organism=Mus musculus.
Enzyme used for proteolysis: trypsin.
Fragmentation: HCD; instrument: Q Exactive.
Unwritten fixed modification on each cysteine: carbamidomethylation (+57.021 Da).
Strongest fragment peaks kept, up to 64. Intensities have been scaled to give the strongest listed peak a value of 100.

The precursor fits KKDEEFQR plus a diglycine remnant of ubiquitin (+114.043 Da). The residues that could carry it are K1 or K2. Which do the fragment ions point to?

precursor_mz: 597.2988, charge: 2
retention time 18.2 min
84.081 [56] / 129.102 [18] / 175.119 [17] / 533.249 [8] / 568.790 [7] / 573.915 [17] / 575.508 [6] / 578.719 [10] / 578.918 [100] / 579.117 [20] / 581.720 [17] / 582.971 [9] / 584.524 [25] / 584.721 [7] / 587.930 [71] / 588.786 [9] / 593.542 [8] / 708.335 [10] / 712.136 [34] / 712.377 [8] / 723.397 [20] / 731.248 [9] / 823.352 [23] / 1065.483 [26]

Modification at K2 explains y7++ at 533.249 and y7 at 1065.483; modification at K1 does not. The site is K2, and the peptide is written KK[+114.0429]DEEFQR.

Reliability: very strong, 99%
Peaks accounted for:
84.08	imm. K-NH3
175.12	y1
533.25	y7++
588.79	prec-NH3++
708.34	y5
823.35	y6
1065.48	y7